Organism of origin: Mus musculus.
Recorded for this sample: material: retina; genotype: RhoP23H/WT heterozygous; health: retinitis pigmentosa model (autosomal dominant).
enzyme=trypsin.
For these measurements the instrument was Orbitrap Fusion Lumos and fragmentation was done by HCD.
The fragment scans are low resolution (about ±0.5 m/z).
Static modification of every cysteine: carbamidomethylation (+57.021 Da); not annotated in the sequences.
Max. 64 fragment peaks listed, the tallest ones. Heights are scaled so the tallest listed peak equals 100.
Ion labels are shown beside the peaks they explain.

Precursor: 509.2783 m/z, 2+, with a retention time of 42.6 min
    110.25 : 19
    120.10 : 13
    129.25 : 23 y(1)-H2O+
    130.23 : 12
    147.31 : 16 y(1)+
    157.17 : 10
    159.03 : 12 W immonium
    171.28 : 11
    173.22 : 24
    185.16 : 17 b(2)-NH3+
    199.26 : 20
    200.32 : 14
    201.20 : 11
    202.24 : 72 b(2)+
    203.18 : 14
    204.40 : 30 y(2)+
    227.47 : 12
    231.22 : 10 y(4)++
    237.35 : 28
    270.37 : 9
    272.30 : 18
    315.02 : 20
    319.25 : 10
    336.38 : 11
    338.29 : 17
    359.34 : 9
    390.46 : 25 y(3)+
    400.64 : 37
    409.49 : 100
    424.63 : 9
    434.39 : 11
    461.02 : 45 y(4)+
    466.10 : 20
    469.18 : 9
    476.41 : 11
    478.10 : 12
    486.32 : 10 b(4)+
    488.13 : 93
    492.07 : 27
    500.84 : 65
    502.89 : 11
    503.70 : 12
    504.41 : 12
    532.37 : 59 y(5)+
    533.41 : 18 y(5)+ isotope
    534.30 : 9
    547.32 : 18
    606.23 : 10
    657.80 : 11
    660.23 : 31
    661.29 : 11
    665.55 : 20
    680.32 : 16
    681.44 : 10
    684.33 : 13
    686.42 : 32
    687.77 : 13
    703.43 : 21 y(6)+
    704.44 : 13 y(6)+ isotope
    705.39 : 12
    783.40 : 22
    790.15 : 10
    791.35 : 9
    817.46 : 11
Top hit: SNIK[Carbamyl]AAWGK (0.90)
Modifications: carbamylation on K4 | Calculated mass: 1016.5403 Da | Precursor mass error: +1.7 ppm | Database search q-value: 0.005 | Order not fixed by the main ion series: S1-N2